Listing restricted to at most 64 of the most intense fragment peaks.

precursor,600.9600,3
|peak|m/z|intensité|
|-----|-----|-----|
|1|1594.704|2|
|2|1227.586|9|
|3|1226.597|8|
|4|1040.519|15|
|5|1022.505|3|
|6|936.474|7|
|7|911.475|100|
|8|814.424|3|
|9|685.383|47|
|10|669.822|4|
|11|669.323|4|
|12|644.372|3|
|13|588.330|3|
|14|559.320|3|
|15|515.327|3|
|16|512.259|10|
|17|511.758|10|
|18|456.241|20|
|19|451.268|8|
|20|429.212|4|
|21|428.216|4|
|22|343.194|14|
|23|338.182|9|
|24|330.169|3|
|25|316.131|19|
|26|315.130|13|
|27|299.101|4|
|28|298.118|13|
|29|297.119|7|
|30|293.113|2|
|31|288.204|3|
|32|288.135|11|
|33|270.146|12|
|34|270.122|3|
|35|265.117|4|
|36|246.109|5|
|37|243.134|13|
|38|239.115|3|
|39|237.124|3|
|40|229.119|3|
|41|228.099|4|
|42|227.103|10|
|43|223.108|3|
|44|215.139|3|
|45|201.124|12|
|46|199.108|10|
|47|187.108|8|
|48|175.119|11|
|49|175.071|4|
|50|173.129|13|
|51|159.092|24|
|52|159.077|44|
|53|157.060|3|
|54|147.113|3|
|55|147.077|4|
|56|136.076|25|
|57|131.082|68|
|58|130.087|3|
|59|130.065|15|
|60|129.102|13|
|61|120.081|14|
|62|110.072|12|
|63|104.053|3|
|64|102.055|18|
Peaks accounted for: 175.119 (y1), 338.182 (y2), 451.268 (y3), 588.330 (y4), 685.383 (y5), 343.194 (y5 2+), 814.424 (y6), 911.475 (y7), 456.241 (y7 2+), 1040.519 (y8), 1226.597 (y9), 159.077 (b2), 246.109 (b3), 1022.505 (y8-H2O), 511.758 (y8-H2O 2+), 669.323 (y10-H2O 2+), 228.099 (b3-H2O), 315.130 (b4-H2O), 428.216 (b5-H2O), 131.082 (a2), 147.077 (int(SS-CO)), 157.060 (int(SS-H2O)), 173.129 (int(SL-CO)), 175.071 (int(SS)), 199.108 (int(EP-CO)), 201.124 (int(SL)), 215.139 (int(LE-CO)), 227.103 (int(EP)), 243.134 (int(LE)), 288.135 (int(EW-CO)), 298.118 (int(EW-H2O)), 316.131 (int(EW)), 330.169 (int(SLE)), 429.212 (int(LEW)), 102.055 (immonium E), 110.072 (immonium H), 136.076 (immonium Y), 159.092 (immonium W), 512.259 (y8-H2O 2+ iso1), 669.822 (y10-H2O 2+ iso1)
Rank 1: SASSLEWEPEPHLYR, probability 99%
Cleavages seen: 11 of 14; Precursor neutral mass: 1799.858 Da; Order not fixed by the main ion series: S1-A2, S4-E6

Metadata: Derived from Homo sapiens. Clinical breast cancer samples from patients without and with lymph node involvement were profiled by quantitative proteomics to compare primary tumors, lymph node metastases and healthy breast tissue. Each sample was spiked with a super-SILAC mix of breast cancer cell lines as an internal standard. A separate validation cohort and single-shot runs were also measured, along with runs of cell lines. Recorded for this sample: material: cell line. For digestion, trypsin was used. Ion dissociation was performed by HCD.